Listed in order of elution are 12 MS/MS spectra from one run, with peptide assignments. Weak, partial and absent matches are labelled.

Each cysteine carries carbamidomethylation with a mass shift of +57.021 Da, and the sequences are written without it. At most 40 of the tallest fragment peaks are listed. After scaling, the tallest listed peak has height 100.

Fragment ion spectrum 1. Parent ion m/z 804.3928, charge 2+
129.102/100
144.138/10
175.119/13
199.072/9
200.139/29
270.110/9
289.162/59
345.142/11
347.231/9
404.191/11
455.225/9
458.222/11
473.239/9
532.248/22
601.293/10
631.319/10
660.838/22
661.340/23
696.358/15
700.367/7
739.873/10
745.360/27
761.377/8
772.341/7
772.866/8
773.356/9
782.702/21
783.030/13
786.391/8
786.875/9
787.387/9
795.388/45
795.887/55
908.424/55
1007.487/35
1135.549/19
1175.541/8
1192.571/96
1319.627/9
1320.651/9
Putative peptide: ESAKGQVYNVQDNR
Est. probability: 0.99
Calculated monoisotopic mass: 1606.7699 Da
Matched intensity: 73%
What each peak is:
129.102/100 ?
144.138/10 ?
175.119/13 y1
199.072/9 b2-18
200.139/29 int AK
270.110/9 b3-18
289.162/59 y2
345.142/11 ?
347.231/9 ?
404.191/11 y3
455.225/9 b5-18
458.222/11 ?
473.239/9 b5
532.248/22 y4
601.293/10 b6
631.319/10 y5
660.838/22 y11(2+)
661.340/23 y11(2+) M+1
696.358/15 y12(2+)
700.367/7 b7
739.873/10 y13(2+)
745.360/27 y6
761.377/8 ?
772.341/7 ?
772.866/8 ?
773.356/9 ?
782.702/21 ?
783.030/13 ?
786.391/8 ?
786.875/9 ?
787.387/9 ?
795.388/45 precursor-18(2+)
795.887/55 precursor-17(2+)
908.424/55 y7
1007.487/35 y8
1135.549/19 y9
1175.541/8 y10-17
1192.571/96 y10
1319.627/9 b12
1320.651/9 y11

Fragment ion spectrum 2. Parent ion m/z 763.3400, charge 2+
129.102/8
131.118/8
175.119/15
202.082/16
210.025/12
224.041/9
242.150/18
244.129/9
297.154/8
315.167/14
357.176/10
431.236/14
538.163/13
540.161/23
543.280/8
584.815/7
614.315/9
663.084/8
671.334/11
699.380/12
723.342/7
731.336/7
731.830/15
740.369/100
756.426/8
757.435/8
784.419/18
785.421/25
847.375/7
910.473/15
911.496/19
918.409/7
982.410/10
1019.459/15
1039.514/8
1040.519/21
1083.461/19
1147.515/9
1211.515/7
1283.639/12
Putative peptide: NSLQTAM(+15.99)NEM(+15.99)AQR
Est. probability: 0.90
Calculated monoisotopic mass: 1524.6661 Da
Matched intensity: 23%
What each peak is:
129.102/8 ?
131.118/8 ?
175.119/15 y1
202.082/16 b2
210.025/12 ?
224.041/9 ?
242.150/18 ?
244.129/9 ?
297.154/8 b3-18
315.167/14 b3
357.176/10 ?
431.236/14 ?
538.163/13 ?
540.161/23 ?
543.280/8 ?
584.815/7 ?
614.315/9 ?
663.084/8 ?
671.334/11 ?
699.380/12 ?
723.342/7 ?
731.336/7 ?
731.830/15 ?
740.369/100 ?
756.426/8 ?
757.435/8 ?
784.419/18 ?
785.421/25 ?
847.375/7 y7-64
910.473/15 ?
911.496/19 ?
918.409/7 y8-64
982.410/10 y8
1019.459/15 y9-64
1039.514/8 ?
1040.519/21 ?
1083.461/19 y9
1147.515/9 y10-64
1211.515/7 y10
1283.639/12 ?

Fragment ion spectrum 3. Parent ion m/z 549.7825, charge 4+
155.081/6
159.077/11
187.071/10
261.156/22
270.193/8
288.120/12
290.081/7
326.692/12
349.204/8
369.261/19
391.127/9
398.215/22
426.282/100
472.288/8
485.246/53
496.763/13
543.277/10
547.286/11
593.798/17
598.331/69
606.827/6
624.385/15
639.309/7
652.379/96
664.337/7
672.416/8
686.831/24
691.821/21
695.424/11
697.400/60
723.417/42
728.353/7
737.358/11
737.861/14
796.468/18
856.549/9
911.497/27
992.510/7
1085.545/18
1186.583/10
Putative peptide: RIVGPEATGETCD(+14.02)VVISHGGK
Est. probability: 0.99
Calculated monoisotopic mass: 2195.1005 Da
Matched intensity: 91%
What each peak is:
155.081/6 int GP
159.077/11 int TG
187.071/10 int GE
261.156/22 y3
270.193/8 b2
288.120/12 int TGE
290.081/7 int CD(+14.02)
326.692/12 b6(2+)
349.204/8 y7(2+)
369.261/19 b3
391.127/9 int ETC
398.215/22 y4
426.282/100 b4
472.288/8 ?
485.246/53 y5
496.763/13 b10-18(2+)
543.277/10 y10(2+)
547.286/11 b11-18(2+)
593.798/17 y11(2+)
598.331/69 y6
606.827/6 ?
624.385/15 a6
639.309/7 ?
652.379/96 b6
664.337/7 ?
672.416/8 ?
686.831/24 y13(2+)
691.821/21 b13-18(2+)
695.424/11 a7
697.400/60 y7
723.417/42 b7
728.353/7 y14-18(2+)
737.358/11 y14(2+)
737.861/14 y14(2+) M+1
796.468/18 y8
856.549/9 ?
911.497/27 ?
992.510/7 b10-18
1085.545/18 y10
1186.583/10 y11

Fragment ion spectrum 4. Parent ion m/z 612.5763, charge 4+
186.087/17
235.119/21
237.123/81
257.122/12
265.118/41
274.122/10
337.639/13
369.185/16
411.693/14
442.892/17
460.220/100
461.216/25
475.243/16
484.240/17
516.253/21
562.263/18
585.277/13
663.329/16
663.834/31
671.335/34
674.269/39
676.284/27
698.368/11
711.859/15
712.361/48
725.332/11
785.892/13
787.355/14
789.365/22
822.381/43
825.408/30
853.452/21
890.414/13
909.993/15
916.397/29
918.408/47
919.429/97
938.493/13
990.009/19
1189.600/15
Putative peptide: NAAVICLTTVNKEDESKLSNLK
Est. probability: 0.60
Next best: anything else (prob. 0.40)
What each peak is:
186.087/17 b2
235.119/21 ?
237.123/81 ?
257.122/12 b3
265.118/41 ?
274.122/10 ?
337.639/13 ?
369.185/16 ?
411.693/14 ?
442.892/17 ?
460.220/100 ?
461.216/25 ?
475.243/16 ?
484.240/17 ?
516.253/21 ?
562.263/18 ?
585.277/13 ?
663.329/16 ?
663.834/31 ?
671.335/34 ?
674.269/39 ?
676.284/27 ?
698.368/11 ?
711.859/15 ?
712.361/48 ?
725.332/11 ?
785.892/13 ?
787.355/14 ?
789.365/22 ?
822.381/43 ?
825.408/30 ?
853.452/21 y15(2+)
890.414/13 ?
909.993/15 y16(2+)
916.397/29 ?
918.408/47 ?
919.429/97 ?
938.493/13 ?
990.009/19 y17(2+)
1189.600/15 ?

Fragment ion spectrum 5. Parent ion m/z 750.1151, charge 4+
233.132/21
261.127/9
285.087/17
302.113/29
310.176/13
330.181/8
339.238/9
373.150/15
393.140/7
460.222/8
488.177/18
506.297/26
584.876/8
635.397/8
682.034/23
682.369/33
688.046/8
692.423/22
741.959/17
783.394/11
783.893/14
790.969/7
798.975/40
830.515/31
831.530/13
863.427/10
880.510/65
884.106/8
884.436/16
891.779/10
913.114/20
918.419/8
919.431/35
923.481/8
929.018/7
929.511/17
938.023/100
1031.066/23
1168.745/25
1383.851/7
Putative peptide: M(+15.99)ISPTNREVDIGQTLGDDEYIGM(+15.99)VRR
Est. probability: 0.60
Next best: anything else (prob. 0.40)
What each peak is:
233.132/21 a2
261.127/9 b2
285.087/17 ?
302.113/29 ?
310.176/13 ?
330.181/8 ?
339.238/9 ?
373.150/15 ?
393.140/7 ?
460.222/8 ?
488.177/18 ?
506.297/26 ?
584.876/8 ?
635.397/8 ?
682.034/23 ?
682.369/33 ?
688.046/8 ?
692.423/22 ?
741.959/17 ?
783.394/11 ?
783.893/14 ?
790.969/7 ?
798.975/40 ?
830.515/31 ?
831.530/13 ?
863.427/10 y15(2+)
880.510/65 ?
884.106/8 y23(3+)
884.436/16 y23(3+) M+1
891.779/10 ?
913.114/20 y24(3+)
918.419/8 ?
919.431/35 ?
923.481/8 ?
929.018/7 ?
929.511/17 ?
938.023/100 ?
1031.066/23 ?
1168.745/25 ?
1383.851/7 ?

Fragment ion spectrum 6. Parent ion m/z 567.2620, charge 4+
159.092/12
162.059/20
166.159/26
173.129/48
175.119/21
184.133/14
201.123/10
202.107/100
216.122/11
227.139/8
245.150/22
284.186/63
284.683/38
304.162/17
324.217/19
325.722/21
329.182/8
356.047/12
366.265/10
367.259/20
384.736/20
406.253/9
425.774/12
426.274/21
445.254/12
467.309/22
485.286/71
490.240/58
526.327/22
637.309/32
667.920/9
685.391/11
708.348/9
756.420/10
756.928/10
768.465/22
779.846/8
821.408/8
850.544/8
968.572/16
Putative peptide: SIQMHIMKETEDDAFWER
Est. probability: 0.90
Calculated monoisotopic mass: 2265.0194 Da
Matched intensity: 25%
What each peak is:
159.092/12 imm(W)
162.059/20 ?
166.159/26 ?
173.129/48 a2
175.119/21 y1
184.133/14 ?
201.123/10 b2
202.107/100 ?
216.122/11 ?
227.139/8 ?
245.150/22 ?
284.186/63 ?
284.683/38 ?
304.162/17 y2
324.217/19 ?
325.722/21 ?
329.182/8 b3
356.047/12 ?
366.265/10 ?
367.259/20 ?
384.736/20 ?
406.253/9 ?
425.774/12 ?
426.274/21 ?
445.254/12 ?
467.309/22 ?
485.286/71 ?
490.240/58 y3
526.327/22 ?
637.309/32 y4
667.920/9 ?
685.391/11 ?
708.348/9 y5
756.420/10 ?
756.928/10 ?
768.465/22 ?
779.846/8 b13(2+)
821.408/8 ?
850.544/8 ?
968.572/16 ?

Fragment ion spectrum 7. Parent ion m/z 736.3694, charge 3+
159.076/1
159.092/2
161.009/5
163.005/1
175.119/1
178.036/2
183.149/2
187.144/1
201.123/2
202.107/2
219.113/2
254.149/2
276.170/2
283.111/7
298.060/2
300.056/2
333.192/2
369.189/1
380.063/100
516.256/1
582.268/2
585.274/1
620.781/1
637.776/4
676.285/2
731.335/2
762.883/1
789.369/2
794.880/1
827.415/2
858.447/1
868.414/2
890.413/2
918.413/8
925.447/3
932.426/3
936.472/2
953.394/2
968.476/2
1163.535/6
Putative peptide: GTISLFKGPDDQLM(+15.99)HFAWK
Est. probability: 0.90
Calculated monoisotopic mass: 2206.0881 Da
Matched intensity: 8%
What each peak is:
159.076/1 b2
159.092/2 imm(W)
161.009/5 ?
163.005/1 ?
175.119/1 ?
178.036/2 ?
183.149/2 ?
187.144/1 ?
201.123/2 ?
202.107/2 ?
219.113/2 ?
254.149/2 b3-18
276.170/2 ?
283.111/7 ?
298.060/2 ?
300.056/2 ?
333.192/2 y2
369.189/1 ?
380.063/100 ?
516.256/1 ?
582.268/2 ?
585.274/1 ?
620.781/1 ?
637.776/4 ?
676.285/2 ?
731.335/2 ?
762.883/1 y13-64(2+)
789.369/2 ?
794.880/1 y13(2+)
827.415/2 ?
858.447/1 ?
868.414/2 y14(2+)
890.413/2 ?
918.413/8 ?
925.447/3 ?
932.426/3 ?
936.472/2 y16-64(2+)
953.394/2 ?
968.476/2 y16(2+)
1163.535/6 ?

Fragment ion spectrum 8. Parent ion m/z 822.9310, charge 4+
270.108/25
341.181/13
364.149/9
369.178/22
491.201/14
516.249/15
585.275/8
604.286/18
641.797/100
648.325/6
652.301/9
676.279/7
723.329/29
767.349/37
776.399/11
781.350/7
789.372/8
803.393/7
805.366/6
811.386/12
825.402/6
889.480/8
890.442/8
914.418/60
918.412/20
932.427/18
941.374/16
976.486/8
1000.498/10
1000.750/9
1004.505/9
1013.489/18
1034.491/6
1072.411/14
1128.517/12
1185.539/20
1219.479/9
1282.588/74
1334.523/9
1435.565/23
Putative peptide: GMVLAKPGTITPHNTFESELYILTKEEGGR
Est. probability: 0.60
Next best: anything else (prob. 0.40)
What each peak is:
270.108/25 ?
341.181/13 ?
364.149/9 ?
369.178/22 ?
491.201/14 ?
516.249/15 ?
585.275/8 ?
604.286/18 ?
641.797/100 ?
648.325/6 ?
652.301/9 ?
676.279/7 ?
723.329/29 ?
767.349/37 ?
776.399/11 y7
781.350/7 ?
789.372/8 ?
803.393/7 ?
805.366/6 ?
811.386/12 ?
825.402/6 ?
889.480/8 y8
890.442/8 ?
914.418/60 ?
918.412/20 ?
932.427/18 ?
941.374/16 ?
976.486/8 ?
1000.498/10 ?
1000.750/9 ?
1004.505/9 ?
1013.489/18 ?
1034.491/6 ?
1072.411/14 ?
1128.517/12 ?
1185.539/20 ?
1219.479/9 ?
1282.588/74 ?
1334.523/9 ?
1435.565/23 ?

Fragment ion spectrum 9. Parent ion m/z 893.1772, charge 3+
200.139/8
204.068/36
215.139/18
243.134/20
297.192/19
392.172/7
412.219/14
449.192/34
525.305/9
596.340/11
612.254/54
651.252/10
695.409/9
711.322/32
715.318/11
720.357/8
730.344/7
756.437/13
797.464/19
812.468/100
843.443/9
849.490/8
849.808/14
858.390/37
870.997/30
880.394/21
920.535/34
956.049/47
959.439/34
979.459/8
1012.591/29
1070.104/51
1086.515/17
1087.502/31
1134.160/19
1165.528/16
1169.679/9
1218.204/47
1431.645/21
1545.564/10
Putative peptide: LEPAKDLAVFPVRASGGNIQVLINR
Est. probability: 0.90
Calculated monoisotopic mass: 2676.5075 Da
Matched intensity: 51%
What each peak is:
200.139/8 ?
204.068/36 ?
215.139/18 a2
243.134/20 b2
297.192/19 int PAK
392.172/7 ?
412.219/14 int PAKD
449.192/34 ?
525.305/9 int PAKDL
596.340/11 int PAKDLA
612.254/54 ?
651.252/10 ?
695.409/9 ?
711.322/32 ?
715.318/11 ?
720.357/8 ?
730.344/7 ?
756.437/13 ?
797.464/19 y15(2+)
812.468/100 y23(3+)
843.443/9 ?
849.490/8 ?
849.808/14 ?
858.390/37 ?
870.997/30 y16(2+)
880.394/21 ?
920.535/34 y17(2+)
956.049/47 y18(2+)
959.439/34 ?
979.459/8 ?
1012.591/29 y19(2+)
1070.104/51 y20(2+)
1086.515/17 ?
1087.502/31 ?
1134.160/19 y21(2+)
1165.528/16 ?
1169.679/9 y22(2+)
1218.204/47 y23(2+)
1431.645/21 ?
1545.564/10 ?

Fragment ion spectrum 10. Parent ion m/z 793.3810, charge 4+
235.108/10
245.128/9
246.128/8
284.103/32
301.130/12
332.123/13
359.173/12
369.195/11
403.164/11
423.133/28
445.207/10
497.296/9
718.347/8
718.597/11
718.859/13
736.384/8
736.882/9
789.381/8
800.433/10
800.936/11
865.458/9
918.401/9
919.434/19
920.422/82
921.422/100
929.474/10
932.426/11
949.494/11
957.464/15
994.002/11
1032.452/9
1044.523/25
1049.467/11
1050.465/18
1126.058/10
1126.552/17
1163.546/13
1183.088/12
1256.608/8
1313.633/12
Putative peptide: WNPFNFNYTEEEYAEKQLQEIKHGR
Est. probability: 0.90
Calculated monoisotopic mass: 3169.4894 Da
Matched intensity: 36%
What each peak is:
235.108/10 ?
245.128/9 ?
246.128/8 ?
284.103/32 b2-17
301.130/12 b2
332.123/13 ?
359.173/12 int NPF
369.195/11 y3
403.164/11 ?
423.133/28 ?
445.207/10 ?
497.296/9 y4
718.347/8 y23(4+)
718.597/11 y23(4+) M+1
718.859/13 ?
736.384/8 ?
736.882/9 ?
789.381/8 ?
800.433/10 y13(2+)
800.936/11 y13(2+) M+1
865.458/9 ?
918.401/9 ?
919.434/19 ?
920.422/82 ?
921.422/100 ?
929.474/10 y15(2+)
932.426/11 ?
949.494/11 ?
957.464/15 y23(3+)
994.002/11 y16(2+)
1032.452/9 ?
1044.523/25 y17(2+)
1049.467/11 ?
1050.465/18 ?
1126.058/10 y18(2+)
1126.552/17 y18(2+) M+1
1163.546/13 ?
1183.088/12 y19(2+)
1256.608/8 y20(2+)
1313.633/12 y21(2+)

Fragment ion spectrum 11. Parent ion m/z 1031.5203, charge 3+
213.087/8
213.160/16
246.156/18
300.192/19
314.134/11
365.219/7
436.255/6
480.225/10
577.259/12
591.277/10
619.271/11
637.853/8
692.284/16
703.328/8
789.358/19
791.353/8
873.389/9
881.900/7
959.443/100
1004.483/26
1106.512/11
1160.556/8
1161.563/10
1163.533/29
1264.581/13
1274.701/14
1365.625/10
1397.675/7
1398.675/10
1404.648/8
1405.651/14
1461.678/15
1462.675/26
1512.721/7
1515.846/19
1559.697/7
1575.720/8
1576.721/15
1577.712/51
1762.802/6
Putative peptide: VLVSIKQDLYDLGAPDTTGFPAVDTDDAR
Est. probability: 0.90
Calculated monoisotopic mass: 3091.5350 Da
Matched intensity: 63%
What each peak is:
213.087/8 int PD
213.160/16 b2
246.156/18 y2
300.192/19 ?
314.134/11 int PDT
365.219/7 ?
436.255/6 ?
480.225/10 y9(2+)
577.259/12 y5
591.277/10 ?
619.271/11 int PDTTGF
637.853/8 b11(2+)
692.284/16 y6
703.328/8 ?
789.358/19 y15(2+)
791.353/8 y7
873.389/9 ?
881.900/7 ?
959.443/100 y9
1004.483/26 ?
1106.512/11 y10
1160.556/8 ?
1161.563/10 ?
1163.533/29 y11
1264.581/13 y12
1274.701/14 b11
1365.625/10 y13
1397.675/7 ?
1398.675/10 ?
1404.648/8 ?
1405.651/14 ?
1461.678/15 ?
1462.675/26 ?
1512.721/7 ?
1515.846/19 b14
1559.697/7 y15-18
1575.720/8 ?
1576.721/15 ?
1577.712/51 y15
1762.802/6 ?
Looks chimeric with: TVVWNGPM(+15.99)GVFEYEAFAK [z=2] - 300.192 b3, 365.219 y3, 436.255 y4, 1160.556 y10, 1404.648 y12, 1461.678 y13, 1575.720 y14

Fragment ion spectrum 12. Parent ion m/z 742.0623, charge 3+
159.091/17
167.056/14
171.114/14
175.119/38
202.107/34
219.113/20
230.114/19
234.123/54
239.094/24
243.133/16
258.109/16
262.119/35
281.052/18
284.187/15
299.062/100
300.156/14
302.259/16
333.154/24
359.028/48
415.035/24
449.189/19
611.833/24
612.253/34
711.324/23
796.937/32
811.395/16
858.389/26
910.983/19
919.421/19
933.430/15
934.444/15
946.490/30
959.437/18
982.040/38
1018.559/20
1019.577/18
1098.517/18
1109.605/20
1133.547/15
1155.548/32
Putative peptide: NFAADILEAGLGKLDAHALER
Est. probability: 0.90
Calculated monoisotopic mass: 2223.1648 Da
Matched intensity: 33%
What each peak is:
159.091/17 ?
167.056/14 ?
171.114/14 ?
175.119/38 y1
202.107/34 ?
219.113/20 ?
230.114/19 ?
234.123/54 a2
239.094/24 ?
243.133/16 ?
258.109/16 int AAD
262.119/35 b2
281.052/18 ?
284.187/15 ?
299.062/100 ?
300.156/14 int ADI
302.259/16 ?
333.154/24 b3
359.028/48 ?
415.035/24 ?
449.189/19 ?
611.833/24 ?
612.253/34 ?
711.324/23 ?
796.937/32 y15(2+)
811.395/16 y7
858.389/26 ?
910.983/19 y17(2+)
919.421/19 ?
933.430/15 ?
934.444/15 ?
946.490/30 ?
959.437/18 ?
982.040/38 y19(2+)
1018.559/20 ?
1019.577/18 ?
1098.517/18 ?
1109.605/20 y10
1133.547/15 ?
1155.548/32 b12-17

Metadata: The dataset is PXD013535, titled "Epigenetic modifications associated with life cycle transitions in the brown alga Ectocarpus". The sample was obtained from Ectocarpus siliculosus. Conditions of this sample: strain: Ec32; material: histones from isolated nuclei; extract: acid-extracted histones, SDS-PAGE gel band, protease digest. The proteins were cleaved with trypsin. Acquisition: HCD on Q Exactive HF-X.